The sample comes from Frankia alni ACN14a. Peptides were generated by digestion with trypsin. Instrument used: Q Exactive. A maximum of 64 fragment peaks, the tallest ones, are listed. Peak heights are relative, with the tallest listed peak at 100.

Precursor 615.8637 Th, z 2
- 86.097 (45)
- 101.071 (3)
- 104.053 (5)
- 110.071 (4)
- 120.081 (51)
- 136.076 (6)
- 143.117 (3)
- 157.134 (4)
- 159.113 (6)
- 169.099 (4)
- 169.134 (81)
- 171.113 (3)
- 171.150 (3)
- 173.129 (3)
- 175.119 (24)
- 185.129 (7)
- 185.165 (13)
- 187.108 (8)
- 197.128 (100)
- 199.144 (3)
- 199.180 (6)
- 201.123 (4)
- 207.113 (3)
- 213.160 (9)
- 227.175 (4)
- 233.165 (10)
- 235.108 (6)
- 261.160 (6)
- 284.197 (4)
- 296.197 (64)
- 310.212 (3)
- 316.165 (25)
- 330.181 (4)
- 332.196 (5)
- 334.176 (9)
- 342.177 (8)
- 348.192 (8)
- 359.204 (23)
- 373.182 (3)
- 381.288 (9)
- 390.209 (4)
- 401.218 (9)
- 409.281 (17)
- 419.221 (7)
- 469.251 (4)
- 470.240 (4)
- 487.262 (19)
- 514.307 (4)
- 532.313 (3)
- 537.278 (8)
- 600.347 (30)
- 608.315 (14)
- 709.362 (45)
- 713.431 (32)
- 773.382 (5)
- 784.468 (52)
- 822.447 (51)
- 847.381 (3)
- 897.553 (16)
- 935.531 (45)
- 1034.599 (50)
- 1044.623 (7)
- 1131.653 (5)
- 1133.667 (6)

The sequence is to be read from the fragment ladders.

Neutral precursor mass: 1229.713 Da, from m/z 615.8637 at charge 2+.

y ions in order from the C-terminus, measured from water plus a proton (19.018):
y1 175.119: +156.101 = R
y3 359.204: +184.085 = a gap that could be P + S
y4 487.262: +128.058 = Q
y5 600.347: +113.085 = L/I
y6 713.431: +113.084 = L/I
y7 784.468: +71.037 = A
y8 897.553: +113.085 = L/I
y9 1044.623: +147.070 = F
y10 1131.653: +87.030 = S
MH+ - last y ion: 99.07 = V

b-ion series, N-terminus onward, starting at 1.007 (a proton):
b2 187.108: +186.101 = a gap that could be S + V
b3 334.176: +147.068 = F

That gives VSFLALLQ{184.085}R; these steps do not settle the rest. Read L as L or I.

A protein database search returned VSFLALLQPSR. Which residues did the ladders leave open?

184.085 Da is PS, whose residues add up to 184.085.
Calculated mass 1229.713 Da; observed 1229.713 Da.

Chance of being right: 99%
Peak assignments:
- 784.468: y7
- 120.081: immonium F
- 86.097: immonium L/I
- 713.431: y6
- 600.347: y5
- 316.165: b3-18
- 175.119: y1
- 359.204: y3
- 487.262: y4
- 897.553: y8
- 334.176: b3
- 187.108: b2
- 342.177: y3-17
- 348.192: SFL internal
- 1044.623: y9
- 159.113: a2
- 1131.653: y10
- 332.196: FLA internal
- 469.251: y4-18
- 169.099: b2-18
- 330.181: SFL-18 internal
- 470.240: y4-17
- 101.071: immonium Q